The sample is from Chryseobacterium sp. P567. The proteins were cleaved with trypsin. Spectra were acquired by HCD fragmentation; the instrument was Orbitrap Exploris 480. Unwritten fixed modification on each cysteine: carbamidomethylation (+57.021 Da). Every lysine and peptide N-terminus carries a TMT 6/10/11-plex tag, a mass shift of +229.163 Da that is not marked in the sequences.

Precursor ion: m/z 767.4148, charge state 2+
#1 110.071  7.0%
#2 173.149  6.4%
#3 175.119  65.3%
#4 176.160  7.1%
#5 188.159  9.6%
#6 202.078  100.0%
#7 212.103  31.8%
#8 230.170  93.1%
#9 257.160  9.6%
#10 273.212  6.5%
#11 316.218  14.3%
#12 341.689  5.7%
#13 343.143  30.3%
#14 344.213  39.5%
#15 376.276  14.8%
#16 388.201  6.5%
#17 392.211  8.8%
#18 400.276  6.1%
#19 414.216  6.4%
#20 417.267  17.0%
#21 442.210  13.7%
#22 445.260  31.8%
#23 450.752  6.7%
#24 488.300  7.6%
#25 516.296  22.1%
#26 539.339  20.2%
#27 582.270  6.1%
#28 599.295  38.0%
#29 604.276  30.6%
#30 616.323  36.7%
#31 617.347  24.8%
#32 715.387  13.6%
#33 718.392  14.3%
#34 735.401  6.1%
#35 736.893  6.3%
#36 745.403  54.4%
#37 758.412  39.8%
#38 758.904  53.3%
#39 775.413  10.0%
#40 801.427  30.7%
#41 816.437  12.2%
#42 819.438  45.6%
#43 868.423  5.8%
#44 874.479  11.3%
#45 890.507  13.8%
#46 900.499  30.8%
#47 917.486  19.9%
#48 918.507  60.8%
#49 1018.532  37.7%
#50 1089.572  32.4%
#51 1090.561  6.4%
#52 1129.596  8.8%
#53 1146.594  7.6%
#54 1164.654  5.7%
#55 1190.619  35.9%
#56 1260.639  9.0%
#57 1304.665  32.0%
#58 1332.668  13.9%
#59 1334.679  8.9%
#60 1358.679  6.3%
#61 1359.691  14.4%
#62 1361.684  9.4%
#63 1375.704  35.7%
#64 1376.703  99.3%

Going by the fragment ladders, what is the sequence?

At charge 2+, a precursor m/z of 767.4148 gives a neutral mass of 1532.815 Da.

y ladder, starting at 19.018 for water plus a proton, read from the C-terminus:
y1 175.119: +156.101 = R
y ion 616.323: +441.204 = a gap, left open
y ion 715.387: +99.064 = V
y ion 816.437: +101.050 = T
y ion 917.486: +101.049 = T
y ion 1018.532: +101.046 = T
y ion 1089.572: +71.040 = A
y ion 1190.619: +101.047 = T
From the final y ion to the whole peptide (MH+): 343.20 = N with the terminal +229.16

Start at 1.007 (a proton) and follow the b series from the N-terminus:
b1 344.213: +343.206 = N with the terminal +229.16
b2 445.260: +101.047 = T
b3 516.296: +71.036 = A
b4 617.347: +101.051 = T
b5 718.392: +101.045 = T
b6 819.438: +101.046 = T
b7 918.507: +99.069 = V
b9 1129.596: +211.089 = possibly N + P (order not shown)
b10 1260.639: +131.043 = M
Spacing between the final b ion and MH+ minus water: 255.17 = possibly R + V (order not shown)

b 1260.639 plus y 175.119 differs from the neutral mass plus two protons by 99.07 = V

Reading, N- to C-terminus: NTATTTV(211.089 Da)MVR (unresolved stretches are given as masses).

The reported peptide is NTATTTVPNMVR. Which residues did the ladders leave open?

211.089: PN, 211.096 by calculation
Peptide mass: 1532.818 Da (calculated).

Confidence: high
What each peak is:
  175.119 y1
  212.103 PN internal
  230.170 whole tag
  257.160 y2-NH3
  316.218 a1
  343.143 PNM internal
  344.213 b1
  388.201 y3-NH3
  417.267 a2
  442.210 VPNM internal
  445.260 b2
  488.300 a3
  516.296 b3
  599.295 y5-NH3
  616.323 y5
  617.347 b4
  715.387 y6
  718.392 b5
  758.412 p-H2O 2+
  758.904 p-NH3 2+
  801.427 b6-H2O
  816.437 y7
  819.438 b6
  890.507 a7
  900.499 b7-H2O
  917.486 y8
  918.507 b7
  1018.532 y9
  1089.572 y10
  1129.596 b9
  1190.619 y11
  1260.639 b10